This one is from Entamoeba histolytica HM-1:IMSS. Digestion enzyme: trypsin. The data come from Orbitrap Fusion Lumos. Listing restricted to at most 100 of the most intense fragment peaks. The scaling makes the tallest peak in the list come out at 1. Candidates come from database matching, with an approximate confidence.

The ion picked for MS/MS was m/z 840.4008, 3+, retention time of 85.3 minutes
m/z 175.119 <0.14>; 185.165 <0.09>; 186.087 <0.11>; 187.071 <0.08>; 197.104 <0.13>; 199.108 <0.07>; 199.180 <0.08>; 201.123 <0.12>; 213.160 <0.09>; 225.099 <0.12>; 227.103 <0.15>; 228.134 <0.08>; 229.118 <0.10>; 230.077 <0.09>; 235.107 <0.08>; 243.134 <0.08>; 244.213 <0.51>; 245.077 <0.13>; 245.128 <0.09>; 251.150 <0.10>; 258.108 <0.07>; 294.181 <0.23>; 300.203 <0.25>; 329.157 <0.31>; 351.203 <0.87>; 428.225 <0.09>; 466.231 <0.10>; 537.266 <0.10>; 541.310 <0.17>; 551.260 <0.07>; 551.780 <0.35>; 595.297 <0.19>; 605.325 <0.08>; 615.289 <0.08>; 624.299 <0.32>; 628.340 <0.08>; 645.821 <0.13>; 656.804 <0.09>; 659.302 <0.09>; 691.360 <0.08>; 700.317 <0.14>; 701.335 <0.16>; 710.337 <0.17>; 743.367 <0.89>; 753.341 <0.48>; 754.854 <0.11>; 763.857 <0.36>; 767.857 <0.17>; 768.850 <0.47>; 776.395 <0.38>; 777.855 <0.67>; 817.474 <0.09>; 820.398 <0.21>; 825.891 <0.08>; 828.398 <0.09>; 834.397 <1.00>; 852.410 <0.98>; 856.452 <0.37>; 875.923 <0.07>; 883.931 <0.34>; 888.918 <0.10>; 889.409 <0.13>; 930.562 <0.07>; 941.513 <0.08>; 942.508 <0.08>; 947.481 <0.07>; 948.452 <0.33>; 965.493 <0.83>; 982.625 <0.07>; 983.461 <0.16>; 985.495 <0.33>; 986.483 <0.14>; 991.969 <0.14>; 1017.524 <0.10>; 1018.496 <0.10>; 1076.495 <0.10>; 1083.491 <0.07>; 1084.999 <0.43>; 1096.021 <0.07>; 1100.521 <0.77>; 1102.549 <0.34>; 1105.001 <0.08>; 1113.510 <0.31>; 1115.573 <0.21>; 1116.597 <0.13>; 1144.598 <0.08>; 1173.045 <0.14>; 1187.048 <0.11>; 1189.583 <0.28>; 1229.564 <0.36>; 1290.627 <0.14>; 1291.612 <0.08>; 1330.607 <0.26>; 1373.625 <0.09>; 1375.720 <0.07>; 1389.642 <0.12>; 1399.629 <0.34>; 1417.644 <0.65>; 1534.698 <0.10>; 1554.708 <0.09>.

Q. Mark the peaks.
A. y2 at 294.181, y3 at 351.203, y4 at 466.231, y5 at 537.266, y6 at 624.299, y7 at 753.341, y8 at 852.410, y9 at 965.493, y10 at 1102.549, y10++ at 551.780, y11 at 1189.583, y11++ at 595.297, y12 at 1290.627, y12++ at 645.821, y13++ at 710.337, y14 at 1534.698, y14++ at 767.857, y16++ at 888.918, y20++ at 1096.021, b3 at 329.157, b4 at 428.225, b5 at 541.310, b6 at 628.340, b7 at 743.367, b8 at 856.452, b9 at 985.495, b10 at 1100.521, b11 at 1229.564, b11++ at 615.289, b12 at 1330.607, b13 at 1417.644, b14 at 1554.708, b14++ at 777.855, b15++ at 834.397, b16++ at 883.931, b17++ at 948.452, b18++ at 991.969, b20++ at 1084.999, b21++ at 1113.510, b22++ at 1187.048, y9-H2O at 947.481, y13-H2O++ at 701.335, y22-H2O++ at 1173.045, b2-NH3 at 197.104, b10-NH3 at 1083.491, b12-H2O++ at 656.804, b13-H2O at 1399.629, b13-H2O++ at 700.317, b14-H2O++ at 768.850, b15-NH3++ at 825.891, b18-NH3++ at 983.461, b20-NH3++ at 1076.495, b21-NH3++ at 1105.001, a13 at 1389.642, internal-VL-CO at 185.165, internal-AD at 187.071, internal-LS at 201.123, internal-VL at 213.160, internal-SH at 225.099, internal-DL at 229.118, internal-LE at 243.134, internal-ED at 245.077, internal-HL at 251.150

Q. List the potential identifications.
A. RGDVLSDLEDETSHLVESADGFK, 99%

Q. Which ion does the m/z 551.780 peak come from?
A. m/z 551.780 represents y10++, namely the last 10 residues (HLVESADGFK), charge 2+.

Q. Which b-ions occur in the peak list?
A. b3, b4, b5, b6, b7, b8, b9, b10, b11, b12, b13, b14, b15, b16, b17, b18, b20, b21 and b22.